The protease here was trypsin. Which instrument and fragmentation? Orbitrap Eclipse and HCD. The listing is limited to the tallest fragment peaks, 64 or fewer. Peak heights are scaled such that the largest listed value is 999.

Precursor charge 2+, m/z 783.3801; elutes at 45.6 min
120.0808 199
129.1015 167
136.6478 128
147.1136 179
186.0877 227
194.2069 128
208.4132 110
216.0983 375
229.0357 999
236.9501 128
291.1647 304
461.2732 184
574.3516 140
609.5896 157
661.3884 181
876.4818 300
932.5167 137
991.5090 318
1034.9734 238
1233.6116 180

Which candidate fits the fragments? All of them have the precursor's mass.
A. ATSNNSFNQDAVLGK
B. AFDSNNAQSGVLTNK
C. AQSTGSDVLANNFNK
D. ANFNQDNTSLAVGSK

ANFNQDNTSLAVGSK (D). Tally of matched b and y ions: 2 for A, 2 for B, 1 for C and 9 for D.

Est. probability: 99%
Explained peaks: 120.0808 -> imm F | 129.1015 -> y1-H2O | 147.1136 -> y1 | 186.0877 -> b2 | 216.0983 -> int. NT | 291.1647 -> y3 | 461.2732 -> y5 | 574.3516 -> y6 | 661.3884 -> y7 | 876.4818 -> y9 | 991.5090 -> y10 | 1233.6116 -> y12